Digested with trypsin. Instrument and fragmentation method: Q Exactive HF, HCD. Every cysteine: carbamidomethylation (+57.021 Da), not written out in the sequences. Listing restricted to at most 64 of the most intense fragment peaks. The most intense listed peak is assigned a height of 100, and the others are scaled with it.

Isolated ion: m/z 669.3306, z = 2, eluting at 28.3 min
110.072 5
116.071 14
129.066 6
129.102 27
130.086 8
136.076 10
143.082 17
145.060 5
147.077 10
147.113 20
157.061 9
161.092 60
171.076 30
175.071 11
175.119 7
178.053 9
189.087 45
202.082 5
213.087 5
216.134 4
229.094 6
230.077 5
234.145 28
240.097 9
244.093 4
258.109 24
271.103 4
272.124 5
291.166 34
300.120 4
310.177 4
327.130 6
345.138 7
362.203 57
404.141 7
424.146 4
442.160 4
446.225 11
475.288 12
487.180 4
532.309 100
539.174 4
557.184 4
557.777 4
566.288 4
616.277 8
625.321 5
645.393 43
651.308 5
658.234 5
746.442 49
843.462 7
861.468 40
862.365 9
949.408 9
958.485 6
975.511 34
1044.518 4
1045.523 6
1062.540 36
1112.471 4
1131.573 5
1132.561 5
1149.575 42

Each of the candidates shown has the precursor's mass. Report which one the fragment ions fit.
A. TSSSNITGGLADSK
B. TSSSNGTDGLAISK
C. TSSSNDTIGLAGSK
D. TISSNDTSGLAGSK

TSSSNDTIGLAGSK, labeled C.

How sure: 99%
Peak assignments: {"int. AG": 129.066, "y1-18": 129.102, "y1-17": 130.086, "int. GS": 145.060, "int. SS-28": 147.077, "y1": 147.113, "int. SS-18": 157.061, "a2": 161.092, "b2-18": 171.076, "int. SS": 175.071, "b2": 189.087, "int. SN": 202.082, "y2-18": 216.134, "int. ND": 230.077, "y2": 234.145, "b3-18": 258.109, "y3": 291.166, "b4-18": 345.138, "y4": 362.203, "int. SSND": 404.141, "y5": 475.288, "y6": 532.309, "y12-18^2": 566.288, "y7": 645.393, "y8": 746.442, "y9-18": 843.462, "y9": 861.468, "y10-17": 958.485, "y10": 975.511, "y11-17": 1045.523, "y11": 1062.540, "y12-18": 1131.573, "y12": 1149.575}